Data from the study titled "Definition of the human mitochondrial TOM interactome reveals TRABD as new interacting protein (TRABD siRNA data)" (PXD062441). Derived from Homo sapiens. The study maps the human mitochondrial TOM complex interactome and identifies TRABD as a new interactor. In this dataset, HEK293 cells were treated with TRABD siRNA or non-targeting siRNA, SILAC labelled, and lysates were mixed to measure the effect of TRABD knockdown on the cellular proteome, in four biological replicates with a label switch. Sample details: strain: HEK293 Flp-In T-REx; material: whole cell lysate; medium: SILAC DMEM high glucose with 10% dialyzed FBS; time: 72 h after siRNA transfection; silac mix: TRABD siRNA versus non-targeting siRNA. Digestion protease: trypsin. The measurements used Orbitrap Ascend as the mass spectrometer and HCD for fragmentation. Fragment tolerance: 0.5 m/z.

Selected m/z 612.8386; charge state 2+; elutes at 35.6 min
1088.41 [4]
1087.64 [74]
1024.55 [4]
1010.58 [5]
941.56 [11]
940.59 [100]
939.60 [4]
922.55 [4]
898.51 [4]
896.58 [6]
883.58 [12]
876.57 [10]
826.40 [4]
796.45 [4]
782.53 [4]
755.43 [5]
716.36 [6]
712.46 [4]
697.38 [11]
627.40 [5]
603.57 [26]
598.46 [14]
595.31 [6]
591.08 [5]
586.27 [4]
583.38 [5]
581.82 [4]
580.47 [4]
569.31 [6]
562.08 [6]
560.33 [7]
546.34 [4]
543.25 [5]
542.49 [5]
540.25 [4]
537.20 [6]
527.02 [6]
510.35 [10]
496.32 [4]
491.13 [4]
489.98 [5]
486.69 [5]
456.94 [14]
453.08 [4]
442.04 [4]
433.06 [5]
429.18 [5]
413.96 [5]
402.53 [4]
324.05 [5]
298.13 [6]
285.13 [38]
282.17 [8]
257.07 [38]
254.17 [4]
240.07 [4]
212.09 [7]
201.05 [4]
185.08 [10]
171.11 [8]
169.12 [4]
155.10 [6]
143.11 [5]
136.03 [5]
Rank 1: HFGSVVAQTIR[+10.0083] [confident, 99%]
Molecular formula: C48[13C]6H87N13[15N]4O15
Theoretical neutral mass: 1223.6650 Da
Precursor mass error: -1.9 ppm
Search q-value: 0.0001
Source protein: FAS-associated factor 1 (FAF1, Q9UNN5)
Residues: 431-441
Precursor neutral mass: 1223.663 Da
Residues the ladder does not order: A7-Q8
Peak labels:
185.08: y1
298.13: y2
598.46: y5
697.38: y6
796.45: y7
883.58: y8
940.59: y9
1087.64: y10
285.13: b2
429.18: b4
627.40: b6
826.40: b8
580.47: y5-H2O
922.55: y9-H2O
324.05: b3-H2O
257.07: a2
510.35: y4-NH3 or b5-H2O
603.57: p-H2O++
941.56: y9 isotope